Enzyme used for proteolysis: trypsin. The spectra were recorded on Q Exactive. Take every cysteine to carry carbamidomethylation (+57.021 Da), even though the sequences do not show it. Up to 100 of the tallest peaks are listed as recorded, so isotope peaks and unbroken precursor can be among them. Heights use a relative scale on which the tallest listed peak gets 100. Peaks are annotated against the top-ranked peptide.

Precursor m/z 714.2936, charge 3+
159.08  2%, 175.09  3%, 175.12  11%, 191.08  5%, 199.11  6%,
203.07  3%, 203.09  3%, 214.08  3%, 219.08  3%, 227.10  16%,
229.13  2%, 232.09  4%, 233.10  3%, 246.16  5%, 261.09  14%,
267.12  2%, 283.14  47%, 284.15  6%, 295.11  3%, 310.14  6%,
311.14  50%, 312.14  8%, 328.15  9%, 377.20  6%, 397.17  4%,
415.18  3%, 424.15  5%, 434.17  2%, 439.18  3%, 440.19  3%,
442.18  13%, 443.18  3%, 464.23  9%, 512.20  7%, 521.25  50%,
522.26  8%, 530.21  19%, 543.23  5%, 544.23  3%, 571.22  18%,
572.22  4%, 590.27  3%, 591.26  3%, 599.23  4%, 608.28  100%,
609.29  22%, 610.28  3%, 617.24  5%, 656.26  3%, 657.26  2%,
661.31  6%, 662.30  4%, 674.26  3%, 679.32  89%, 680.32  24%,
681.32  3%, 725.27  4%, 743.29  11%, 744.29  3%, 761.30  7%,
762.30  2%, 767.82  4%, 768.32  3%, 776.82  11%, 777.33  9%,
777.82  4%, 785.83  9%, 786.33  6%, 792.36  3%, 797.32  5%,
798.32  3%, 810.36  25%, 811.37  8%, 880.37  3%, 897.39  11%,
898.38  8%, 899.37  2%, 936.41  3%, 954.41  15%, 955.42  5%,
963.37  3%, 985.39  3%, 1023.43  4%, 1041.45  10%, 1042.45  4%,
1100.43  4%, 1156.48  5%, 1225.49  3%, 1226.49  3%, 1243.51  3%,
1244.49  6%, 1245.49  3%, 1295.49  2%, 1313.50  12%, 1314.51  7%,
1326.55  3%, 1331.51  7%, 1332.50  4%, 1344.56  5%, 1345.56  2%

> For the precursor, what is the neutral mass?
Take the m/z, subtract 1.00728, multiply what remains by 3, and you get 2139.859 Da.

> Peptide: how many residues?
20 residues long.

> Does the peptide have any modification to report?
No, none.

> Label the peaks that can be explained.
175.12: y1; 246.16: y2; 377.20: y3; 464.23: y4; 521.25: y5; 608.28: y6; 679.32: y7; 810.36: y8; 897.39: y9; 954.41: y10; 1041.45: y11; 1156.48: y12; 1243.51: y13; 1344.56: y14; 785.83: y16^2+; 311.14: b2; 442.18: b3; 571.22: b4; 797.32: b6; 1100.43: b9; 1331.51: b12; 229.13: y2-17; 590.27: y6-18; 591.26: y6-17; 661.31: y7-18; 662.30: y7-17; 792.36: y8-18; 397.17: y8-17^2+; 936.41: y10-18; 1225.49: y13-18; 1326.55: y14-18; 776.82: y16-18^2+; 1313.50: b12-18; 283.14: a2; 543.23: a4; 159.08: int(AS); 175.09: int(MA-28); 191.08: int(SM-28); 199.11: int(EP-28); 203.07: int(SD); 203.09: int(MA); 214.08: int(SGS-18); 219.08: int(SM); 227.10: int(EP); 232.09: int(SGS); 233.10: int(ME-28); 261.09: int(ME); 267.12: int(YM-28); 295.11: int(YM); 310.14: int(PET-18); 328.15: int(PET); 415.18: int(PETS); 424.15: int(YME); 530.21: int(PETSD); 617.24: int(PETSDS); 284.15: a2 13C; 312.14: b2 13C; 443.18: b3 13C; 522.26: y5 13C; 544.23: a4 13C; 572.22: b4 13C; 609.29: y6 13C; 680.32: y7 13C; 681.32: y7 13C2; 777.33: y16-18^2+ 13C; 777.82: y16-18^2+ 13C2; 786.33: y16^2+ 13C; 798.32: b6 13C; 811.37: y8 13C; 955.42: y10 13C; 1042.45: y11 13C; 1226.49: y13-18 13C; 1314.51: b12-18 13C; 1345.56: y14 13C

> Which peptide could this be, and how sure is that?
FYMEPETSDSGSMASGSMAR
Chance of being right: 99%

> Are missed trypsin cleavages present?
No site was missed.